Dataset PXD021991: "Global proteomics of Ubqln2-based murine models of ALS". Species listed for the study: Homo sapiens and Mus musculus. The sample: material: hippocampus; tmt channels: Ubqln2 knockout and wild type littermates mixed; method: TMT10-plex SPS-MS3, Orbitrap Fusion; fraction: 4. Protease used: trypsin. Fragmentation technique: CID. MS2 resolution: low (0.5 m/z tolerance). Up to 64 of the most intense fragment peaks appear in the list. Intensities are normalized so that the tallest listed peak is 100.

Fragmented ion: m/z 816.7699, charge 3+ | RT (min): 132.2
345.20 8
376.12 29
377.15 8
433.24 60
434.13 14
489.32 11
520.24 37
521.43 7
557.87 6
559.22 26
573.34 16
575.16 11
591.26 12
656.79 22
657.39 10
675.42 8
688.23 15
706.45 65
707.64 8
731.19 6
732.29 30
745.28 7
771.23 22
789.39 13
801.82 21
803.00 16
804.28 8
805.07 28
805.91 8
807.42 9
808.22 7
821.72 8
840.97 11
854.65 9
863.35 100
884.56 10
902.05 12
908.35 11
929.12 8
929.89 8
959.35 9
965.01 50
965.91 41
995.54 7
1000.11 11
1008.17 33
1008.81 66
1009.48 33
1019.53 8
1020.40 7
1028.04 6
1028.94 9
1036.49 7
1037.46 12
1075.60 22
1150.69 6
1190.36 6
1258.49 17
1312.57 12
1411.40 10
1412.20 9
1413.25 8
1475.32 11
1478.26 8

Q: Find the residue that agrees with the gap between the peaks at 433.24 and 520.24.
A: The gap is 87.00, which matches serine (S), residue mass 87.03.

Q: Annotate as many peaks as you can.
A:
| m/z | ion |
|---|---|
| 1008.81 | b16^2+ |
| 706.45 | b10^2+ or y5 |
| 433.24 | y2 |
| 965.01 | b15^2+ |
| 520.24 | y3 |
| 376.12 | y1 |
| 771.23 | y12^2+ or b11^2+ |
| 656.79 | b9^2+ |
| 573.34 | b3 or y4-H2O |
| 688.23 | y5-H2O |
| 434.13 | y2 isotope |
| 789.39 | y6-H2O |
| 1037.46 | y8 |
| 591.26 | y4 |
| 1312.57 | b9 |
| 908.35 | y7 or b6 |
| 807.42 | y6 |
| 821.72 | b12^2+ |
| 1019.53 | b7-NH3 or y8-H2O |
| 377.15 | y1 isotope |
| 745.28 | b5 |
| 521.43 | y3 isotope |
| 1036.49 | b7 |
| 1028.04 | b17-H2O^2+ |

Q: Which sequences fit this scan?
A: (tmt)-ETIATYQLYVETTDASGK(tmt)
Confidence: almost certain, 99%